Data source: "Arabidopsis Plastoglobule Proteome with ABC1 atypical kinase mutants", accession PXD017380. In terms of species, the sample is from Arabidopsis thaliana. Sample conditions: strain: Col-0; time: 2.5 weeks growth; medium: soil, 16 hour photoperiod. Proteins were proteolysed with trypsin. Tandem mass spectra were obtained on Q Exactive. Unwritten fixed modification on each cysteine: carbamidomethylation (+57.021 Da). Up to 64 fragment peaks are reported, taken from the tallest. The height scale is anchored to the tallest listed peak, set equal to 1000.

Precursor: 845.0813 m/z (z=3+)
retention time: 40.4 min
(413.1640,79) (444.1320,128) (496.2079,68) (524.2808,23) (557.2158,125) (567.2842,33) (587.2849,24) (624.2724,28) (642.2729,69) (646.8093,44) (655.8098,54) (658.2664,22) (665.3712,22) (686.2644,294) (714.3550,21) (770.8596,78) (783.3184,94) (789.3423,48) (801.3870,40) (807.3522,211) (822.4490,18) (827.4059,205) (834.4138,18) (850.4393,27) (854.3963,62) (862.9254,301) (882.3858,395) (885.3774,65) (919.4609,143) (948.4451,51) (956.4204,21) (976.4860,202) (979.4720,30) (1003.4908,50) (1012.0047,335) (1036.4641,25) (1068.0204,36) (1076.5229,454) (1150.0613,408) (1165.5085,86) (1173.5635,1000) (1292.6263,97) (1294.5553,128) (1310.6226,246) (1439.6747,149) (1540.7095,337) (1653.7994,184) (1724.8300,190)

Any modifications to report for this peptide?
Nope.

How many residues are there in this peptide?
Residues: 23.

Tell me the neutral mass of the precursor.
2532.222 Da; that is (m/z − 1.00728) times 3.

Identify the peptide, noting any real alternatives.
1. SFFEANLALTEHPGAFSFYDAAK | 99%

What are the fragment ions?
y5 at 567.2842, y11²⁺ at 587.2849, y12-H2O²⁺ at 646.8093, y12²⁺ at 655.8098, y6 at 714.3550, y14²⁺ at 770.8596, y7 at 801.3870, y15²⁺ at 827.4059, y16-NH3²⁺ at 854.3963, y16²⁺ at 862.9254, y17²⁺ at 919.4609, y8 at 948.4451, y18²⁺ at 976.4860, y19-NH3²⁺ at 1003.4908, y19²⁺ at 1012.0047, y20-NH3²⁺ at 1068.0204, y10 at 1076.5229, y21²⁺ at 1150.0613, y11 at 1173.5635, y12-H2O at 1292.6263, y12 at 1310.6226, y13 at 1439.6747, y14 at 1540.7095, y15 at 1653.7994, y16 at 1724.8300

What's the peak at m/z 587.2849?
m/z 587.2849 corresponds to y11²⁺, i.e. the last 11 residues (PGAFSFYDAAK), charge 2+.

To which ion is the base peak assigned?
The peak at m/z 1173.5635 is the ion y11, which here means the last 11 residues (PGAFSFYDAAK), charge 1+.

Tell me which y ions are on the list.
y5, y6, y7, y8, y10, y11, y12, y13, y14, y15, y16, y17, y18, y19 and y21.